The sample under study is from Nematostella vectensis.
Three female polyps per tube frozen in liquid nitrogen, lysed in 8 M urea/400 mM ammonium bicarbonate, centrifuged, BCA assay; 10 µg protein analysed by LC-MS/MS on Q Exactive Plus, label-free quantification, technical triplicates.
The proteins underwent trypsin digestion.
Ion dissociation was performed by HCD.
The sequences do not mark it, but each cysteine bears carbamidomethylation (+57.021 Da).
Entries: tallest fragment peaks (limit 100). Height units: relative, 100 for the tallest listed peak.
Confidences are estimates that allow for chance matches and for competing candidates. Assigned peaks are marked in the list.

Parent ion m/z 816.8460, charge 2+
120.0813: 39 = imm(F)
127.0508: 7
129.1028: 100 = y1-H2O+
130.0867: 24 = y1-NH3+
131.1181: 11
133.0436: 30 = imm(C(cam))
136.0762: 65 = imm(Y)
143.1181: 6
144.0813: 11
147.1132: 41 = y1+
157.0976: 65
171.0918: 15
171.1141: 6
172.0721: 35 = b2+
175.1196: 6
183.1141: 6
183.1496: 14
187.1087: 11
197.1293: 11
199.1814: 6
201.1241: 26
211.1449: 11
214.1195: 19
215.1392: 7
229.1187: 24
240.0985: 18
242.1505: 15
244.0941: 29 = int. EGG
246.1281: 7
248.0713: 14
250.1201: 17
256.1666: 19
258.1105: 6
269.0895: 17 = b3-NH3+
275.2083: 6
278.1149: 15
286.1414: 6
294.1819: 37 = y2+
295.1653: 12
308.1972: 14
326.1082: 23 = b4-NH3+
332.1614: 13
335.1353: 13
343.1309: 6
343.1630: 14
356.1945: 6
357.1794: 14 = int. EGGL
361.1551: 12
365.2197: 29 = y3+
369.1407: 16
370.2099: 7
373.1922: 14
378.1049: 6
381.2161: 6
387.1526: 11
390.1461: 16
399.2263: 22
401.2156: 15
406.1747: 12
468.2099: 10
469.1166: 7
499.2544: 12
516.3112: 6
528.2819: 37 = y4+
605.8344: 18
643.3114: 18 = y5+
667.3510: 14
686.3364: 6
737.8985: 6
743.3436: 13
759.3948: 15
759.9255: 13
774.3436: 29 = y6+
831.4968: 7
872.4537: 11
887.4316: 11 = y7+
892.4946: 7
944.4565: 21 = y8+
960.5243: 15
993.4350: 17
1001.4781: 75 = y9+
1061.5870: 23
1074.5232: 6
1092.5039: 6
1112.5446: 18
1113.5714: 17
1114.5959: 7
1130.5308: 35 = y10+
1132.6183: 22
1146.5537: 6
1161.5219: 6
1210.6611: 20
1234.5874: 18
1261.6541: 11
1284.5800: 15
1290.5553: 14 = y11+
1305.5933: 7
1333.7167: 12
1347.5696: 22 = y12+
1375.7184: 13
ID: GNNGCEGGLMDYAFK
Reliability: 99%
Next best: nothing close
Modified residues: only the fixed ones; Monoisotopic mass: 1631.6708 Da; Explained intensity: 43%; Bond coverage: 13 of 14; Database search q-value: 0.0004; Protein match: Cathepsin L (NEMVEDRAFT_v1g180651, A7RPY5); Protein positions: 169-183; Precursor neutral mass: 1631.677 Da; Order not fixed by the main ion series: G1-N2